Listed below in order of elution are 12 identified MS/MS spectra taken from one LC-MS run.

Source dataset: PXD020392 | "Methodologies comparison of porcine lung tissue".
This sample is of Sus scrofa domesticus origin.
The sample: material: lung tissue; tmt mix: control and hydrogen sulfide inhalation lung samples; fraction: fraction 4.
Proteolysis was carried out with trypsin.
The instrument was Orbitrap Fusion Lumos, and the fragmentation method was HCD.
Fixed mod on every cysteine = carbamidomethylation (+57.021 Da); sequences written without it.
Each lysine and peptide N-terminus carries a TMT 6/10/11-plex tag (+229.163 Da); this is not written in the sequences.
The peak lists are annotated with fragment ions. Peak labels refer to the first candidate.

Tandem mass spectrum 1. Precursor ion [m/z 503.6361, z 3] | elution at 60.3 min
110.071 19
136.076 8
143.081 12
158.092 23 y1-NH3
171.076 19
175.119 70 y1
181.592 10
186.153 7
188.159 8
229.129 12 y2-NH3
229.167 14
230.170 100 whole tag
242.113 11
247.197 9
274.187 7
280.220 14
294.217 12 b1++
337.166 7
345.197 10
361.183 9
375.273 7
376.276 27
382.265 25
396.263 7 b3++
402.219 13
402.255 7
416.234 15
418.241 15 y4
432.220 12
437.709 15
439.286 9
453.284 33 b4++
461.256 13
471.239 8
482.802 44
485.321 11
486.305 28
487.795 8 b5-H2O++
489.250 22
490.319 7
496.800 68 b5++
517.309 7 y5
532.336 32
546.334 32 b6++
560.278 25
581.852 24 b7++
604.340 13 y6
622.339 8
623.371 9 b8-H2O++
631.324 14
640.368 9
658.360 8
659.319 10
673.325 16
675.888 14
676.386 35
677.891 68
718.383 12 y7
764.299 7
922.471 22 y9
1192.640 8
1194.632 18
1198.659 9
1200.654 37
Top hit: KGFNSVATAR
Probability correct: 0.99
Matched intensity: 39%
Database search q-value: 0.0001

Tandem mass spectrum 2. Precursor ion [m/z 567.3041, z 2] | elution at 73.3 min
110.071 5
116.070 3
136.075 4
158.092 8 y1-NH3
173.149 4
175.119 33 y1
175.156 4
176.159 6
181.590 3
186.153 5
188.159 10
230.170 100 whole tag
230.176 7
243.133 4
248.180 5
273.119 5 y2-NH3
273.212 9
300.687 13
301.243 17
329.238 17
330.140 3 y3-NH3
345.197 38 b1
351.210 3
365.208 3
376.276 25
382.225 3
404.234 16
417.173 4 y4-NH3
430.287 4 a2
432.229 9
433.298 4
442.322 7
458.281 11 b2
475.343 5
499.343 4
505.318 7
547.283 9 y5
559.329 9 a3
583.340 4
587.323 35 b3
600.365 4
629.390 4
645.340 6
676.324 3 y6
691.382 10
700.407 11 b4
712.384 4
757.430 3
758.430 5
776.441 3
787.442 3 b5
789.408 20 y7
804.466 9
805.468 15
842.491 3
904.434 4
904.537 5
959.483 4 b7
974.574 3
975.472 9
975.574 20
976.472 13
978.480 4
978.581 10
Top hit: DLELSGDR
Probability correct: 0.99
Matched intensity: 47%
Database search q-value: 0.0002

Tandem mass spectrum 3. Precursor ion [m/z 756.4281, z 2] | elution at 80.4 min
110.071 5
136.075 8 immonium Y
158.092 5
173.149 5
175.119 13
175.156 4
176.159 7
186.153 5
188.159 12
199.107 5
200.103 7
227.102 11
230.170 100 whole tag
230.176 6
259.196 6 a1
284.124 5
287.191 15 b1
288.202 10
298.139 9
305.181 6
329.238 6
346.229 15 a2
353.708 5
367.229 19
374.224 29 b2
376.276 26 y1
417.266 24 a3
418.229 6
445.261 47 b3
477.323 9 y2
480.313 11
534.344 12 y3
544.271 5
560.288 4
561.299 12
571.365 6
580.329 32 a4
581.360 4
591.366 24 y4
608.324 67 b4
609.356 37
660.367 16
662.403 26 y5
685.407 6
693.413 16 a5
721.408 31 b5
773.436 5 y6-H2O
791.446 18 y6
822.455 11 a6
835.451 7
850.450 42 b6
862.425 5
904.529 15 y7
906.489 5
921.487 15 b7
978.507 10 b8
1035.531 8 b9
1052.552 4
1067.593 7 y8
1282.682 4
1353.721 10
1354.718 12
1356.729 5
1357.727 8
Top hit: GSAYLEAGGTK
Probability correct: 0.99
Matched intensity: 66%
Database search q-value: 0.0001

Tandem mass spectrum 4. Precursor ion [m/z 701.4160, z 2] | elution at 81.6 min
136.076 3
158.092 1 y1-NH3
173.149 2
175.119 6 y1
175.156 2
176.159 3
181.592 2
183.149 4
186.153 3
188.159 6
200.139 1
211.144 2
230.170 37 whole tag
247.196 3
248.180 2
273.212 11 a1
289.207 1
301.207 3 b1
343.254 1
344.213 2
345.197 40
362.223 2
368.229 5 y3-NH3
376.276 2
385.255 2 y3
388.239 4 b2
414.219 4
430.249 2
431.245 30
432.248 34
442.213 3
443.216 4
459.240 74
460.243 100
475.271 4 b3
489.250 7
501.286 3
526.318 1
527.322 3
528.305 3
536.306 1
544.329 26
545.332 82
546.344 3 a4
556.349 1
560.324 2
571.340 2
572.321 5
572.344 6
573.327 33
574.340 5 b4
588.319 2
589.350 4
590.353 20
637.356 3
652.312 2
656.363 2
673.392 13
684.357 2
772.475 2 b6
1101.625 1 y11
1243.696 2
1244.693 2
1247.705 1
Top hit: ASSVVVSGTPIR
Probability correct: 0.90
Matched intensity: 13%
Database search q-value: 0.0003

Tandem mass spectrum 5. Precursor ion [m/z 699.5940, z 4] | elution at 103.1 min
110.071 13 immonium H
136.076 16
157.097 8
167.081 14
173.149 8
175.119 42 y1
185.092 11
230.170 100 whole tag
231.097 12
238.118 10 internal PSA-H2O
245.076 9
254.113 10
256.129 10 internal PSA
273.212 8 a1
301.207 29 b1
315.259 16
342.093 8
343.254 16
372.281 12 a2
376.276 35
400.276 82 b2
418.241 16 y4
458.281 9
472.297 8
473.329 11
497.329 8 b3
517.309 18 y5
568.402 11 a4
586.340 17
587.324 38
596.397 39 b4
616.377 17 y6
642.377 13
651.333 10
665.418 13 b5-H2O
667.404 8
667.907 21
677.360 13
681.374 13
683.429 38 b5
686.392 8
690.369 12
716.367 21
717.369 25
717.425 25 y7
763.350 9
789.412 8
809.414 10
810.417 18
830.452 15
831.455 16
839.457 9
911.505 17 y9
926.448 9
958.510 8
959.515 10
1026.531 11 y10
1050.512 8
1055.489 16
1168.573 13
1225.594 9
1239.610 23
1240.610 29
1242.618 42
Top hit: AVPVSPSAVEDDEDEDGHTVVATAR
Probability correct: 0.99
Matched intensity: 45%
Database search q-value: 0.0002

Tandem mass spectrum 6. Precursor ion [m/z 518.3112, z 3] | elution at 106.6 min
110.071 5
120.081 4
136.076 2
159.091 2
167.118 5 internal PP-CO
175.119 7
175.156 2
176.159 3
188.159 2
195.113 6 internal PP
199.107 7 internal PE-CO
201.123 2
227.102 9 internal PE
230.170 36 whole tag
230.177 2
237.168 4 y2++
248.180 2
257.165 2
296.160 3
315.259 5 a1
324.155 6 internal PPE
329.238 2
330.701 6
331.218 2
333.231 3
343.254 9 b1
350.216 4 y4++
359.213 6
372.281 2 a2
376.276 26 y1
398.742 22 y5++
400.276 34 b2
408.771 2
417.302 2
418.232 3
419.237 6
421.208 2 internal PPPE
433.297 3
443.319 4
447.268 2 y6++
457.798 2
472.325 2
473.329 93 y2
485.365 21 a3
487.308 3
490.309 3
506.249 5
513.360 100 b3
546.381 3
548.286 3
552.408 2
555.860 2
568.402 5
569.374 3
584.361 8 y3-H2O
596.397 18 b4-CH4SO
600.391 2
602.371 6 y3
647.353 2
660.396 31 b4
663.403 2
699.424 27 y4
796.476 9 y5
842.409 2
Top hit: LGLM(ox)PPPEPK
Probability correct: 0.99
Matched intensity: 81%
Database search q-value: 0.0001

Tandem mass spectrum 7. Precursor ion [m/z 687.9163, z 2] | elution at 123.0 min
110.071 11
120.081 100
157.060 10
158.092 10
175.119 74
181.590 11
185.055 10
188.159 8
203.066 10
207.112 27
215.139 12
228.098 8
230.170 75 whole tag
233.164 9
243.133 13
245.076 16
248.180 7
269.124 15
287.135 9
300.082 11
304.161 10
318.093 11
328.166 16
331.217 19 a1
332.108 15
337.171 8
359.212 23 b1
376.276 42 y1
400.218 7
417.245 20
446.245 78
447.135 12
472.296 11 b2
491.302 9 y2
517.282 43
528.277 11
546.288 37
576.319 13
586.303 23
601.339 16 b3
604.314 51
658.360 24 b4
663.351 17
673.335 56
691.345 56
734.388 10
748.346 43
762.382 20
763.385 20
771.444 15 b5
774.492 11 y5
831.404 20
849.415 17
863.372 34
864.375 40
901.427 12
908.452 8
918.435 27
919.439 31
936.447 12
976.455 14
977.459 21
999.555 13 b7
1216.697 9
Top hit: ELEGLIDK
Probability correct: 0.90
Matched intensity: 18%
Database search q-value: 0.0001
Apparently also in the isolation window: TDASSASSFLDSDELER/3 at m/z 686.99, with y1 at 175.119, y2 at 304.161, y3 at 417.245, b2 at 446.245, b3 at 517.282, y4 at 546.288, b4 at 604.314, b5 at 691.345, y6 at 748.346, b6 at 762.382, b7 at 849.415, y7 at 863.372, b8 at 936.447, y8 at 976.455

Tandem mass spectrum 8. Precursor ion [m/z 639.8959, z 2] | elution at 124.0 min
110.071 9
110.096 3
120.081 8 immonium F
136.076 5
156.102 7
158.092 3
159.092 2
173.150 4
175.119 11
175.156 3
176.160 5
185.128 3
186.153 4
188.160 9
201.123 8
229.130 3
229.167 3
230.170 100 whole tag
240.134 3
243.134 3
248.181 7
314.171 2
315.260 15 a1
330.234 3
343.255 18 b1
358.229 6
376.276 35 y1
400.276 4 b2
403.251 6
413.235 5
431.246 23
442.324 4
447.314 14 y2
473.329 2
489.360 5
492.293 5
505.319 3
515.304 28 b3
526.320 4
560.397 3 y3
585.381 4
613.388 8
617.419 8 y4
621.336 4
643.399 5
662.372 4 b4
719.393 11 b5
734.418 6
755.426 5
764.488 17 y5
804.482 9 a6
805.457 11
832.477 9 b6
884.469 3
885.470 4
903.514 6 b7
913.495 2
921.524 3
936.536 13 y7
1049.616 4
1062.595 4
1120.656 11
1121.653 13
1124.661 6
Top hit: IGDFGLAK
Probability correct: 0.99
Matched intensity: 54%
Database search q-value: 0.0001

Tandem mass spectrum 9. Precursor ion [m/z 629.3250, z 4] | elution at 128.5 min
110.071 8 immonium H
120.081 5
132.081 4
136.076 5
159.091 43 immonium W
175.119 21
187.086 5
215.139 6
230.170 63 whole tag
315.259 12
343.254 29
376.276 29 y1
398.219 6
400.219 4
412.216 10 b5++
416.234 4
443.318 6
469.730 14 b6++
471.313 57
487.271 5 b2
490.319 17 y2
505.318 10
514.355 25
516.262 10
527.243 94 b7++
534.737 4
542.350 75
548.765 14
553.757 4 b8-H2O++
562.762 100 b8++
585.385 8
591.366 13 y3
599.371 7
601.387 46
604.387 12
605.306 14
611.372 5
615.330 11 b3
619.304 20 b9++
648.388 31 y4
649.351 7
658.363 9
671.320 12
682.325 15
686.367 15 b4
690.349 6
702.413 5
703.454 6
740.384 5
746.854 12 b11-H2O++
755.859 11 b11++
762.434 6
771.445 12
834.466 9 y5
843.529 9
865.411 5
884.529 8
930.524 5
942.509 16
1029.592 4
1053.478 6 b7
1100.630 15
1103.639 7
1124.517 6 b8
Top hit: QEQAHDDAIWSVAWGTNK
Probability correct: 0.99
Matched intensity: 49%
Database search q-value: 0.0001
Apparently also in the isolation window: ADLELLVTR/2 at m/z 629.88, with y1 at 175.119, b2 at 416.234, b4 at 658.363, b5 at 771.445, y7 at 843.529, b6 at 884.529

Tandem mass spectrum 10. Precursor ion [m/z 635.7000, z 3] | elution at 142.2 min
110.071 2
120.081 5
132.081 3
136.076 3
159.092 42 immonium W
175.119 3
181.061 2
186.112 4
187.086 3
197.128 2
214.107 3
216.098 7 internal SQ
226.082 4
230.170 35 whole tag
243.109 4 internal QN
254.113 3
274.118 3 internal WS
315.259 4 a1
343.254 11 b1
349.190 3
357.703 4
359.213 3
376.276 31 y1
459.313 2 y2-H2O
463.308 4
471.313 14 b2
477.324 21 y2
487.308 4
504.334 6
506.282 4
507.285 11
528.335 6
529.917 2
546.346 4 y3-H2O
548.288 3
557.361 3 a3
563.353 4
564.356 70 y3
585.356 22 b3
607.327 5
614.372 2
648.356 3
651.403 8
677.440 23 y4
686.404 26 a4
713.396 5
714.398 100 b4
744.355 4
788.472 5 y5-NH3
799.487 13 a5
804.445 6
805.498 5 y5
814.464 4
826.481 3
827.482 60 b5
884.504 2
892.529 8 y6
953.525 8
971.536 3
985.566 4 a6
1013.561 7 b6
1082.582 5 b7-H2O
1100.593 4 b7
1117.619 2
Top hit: LQNEIWSQISTK
Probability correct: 0.99
Matched intensity: 79%
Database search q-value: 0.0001

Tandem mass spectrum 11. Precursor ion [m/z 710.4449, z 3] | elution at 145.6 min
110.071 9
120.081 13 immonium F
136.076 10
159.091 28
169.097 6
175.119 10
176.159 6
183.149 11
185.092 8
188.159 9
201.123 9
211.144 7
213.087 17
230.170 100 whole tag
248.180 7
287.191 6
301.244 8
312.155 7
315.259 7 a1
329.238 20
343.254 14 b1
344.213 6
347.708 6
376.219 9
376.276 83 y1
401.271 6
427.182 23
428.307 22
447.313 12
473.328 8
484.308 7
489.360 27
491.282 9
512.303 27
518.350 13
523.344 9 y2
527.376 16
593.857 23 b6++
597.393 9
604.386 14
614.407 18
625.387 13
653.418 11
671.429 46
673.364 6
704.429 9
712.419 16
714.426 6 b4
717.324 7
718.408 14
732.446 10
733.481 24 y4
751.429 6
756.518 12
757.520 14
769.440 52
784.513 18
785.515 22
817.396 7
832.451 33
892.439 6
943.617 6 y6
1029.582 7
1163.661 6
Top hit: LLEEKDPIPLFK
Probability correct: 0.99
Matched intensity: 28%
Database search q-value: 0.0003
Apparently also in the isolation window: VVVSGLPPSGSWQDLK/3 at m/z 709.75, with b2 at 428.307, y2 at 489.360, b3 at 527.376, y3 at 604.386, b4 at 614.407, b5 at 671.429, y4 at 732.446, b6 at 784.513

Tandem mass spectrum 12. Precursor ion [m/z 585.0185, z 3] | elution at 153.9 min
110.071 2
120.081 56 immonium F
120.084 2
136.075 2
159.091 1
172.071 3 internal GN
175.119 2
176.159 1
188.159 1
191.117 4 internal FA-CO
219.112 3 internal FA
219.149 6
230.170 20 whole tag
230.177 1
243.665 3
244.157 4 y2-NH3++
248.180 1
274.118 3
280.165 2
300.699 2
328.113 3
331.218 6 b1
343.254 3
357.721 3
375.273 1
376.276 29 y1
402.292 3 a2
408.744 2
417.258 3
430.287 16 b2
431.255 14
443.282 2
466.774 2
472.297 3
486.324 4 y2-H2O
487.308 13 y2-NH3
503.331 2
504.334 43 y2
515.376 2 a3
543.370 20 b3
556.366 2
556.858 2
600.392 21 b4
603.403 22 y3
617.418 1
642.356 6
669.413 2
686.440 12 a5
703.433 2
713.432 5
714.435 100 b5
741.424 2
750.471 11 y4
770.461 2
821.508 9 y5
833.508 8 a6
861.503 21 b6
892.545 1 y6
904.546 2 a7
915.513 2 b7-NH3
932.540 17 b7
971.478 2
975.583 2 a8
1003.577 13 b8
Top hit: TVLGNFAAFVQK
Probability correct: 0.99
Matched intensity: 83%
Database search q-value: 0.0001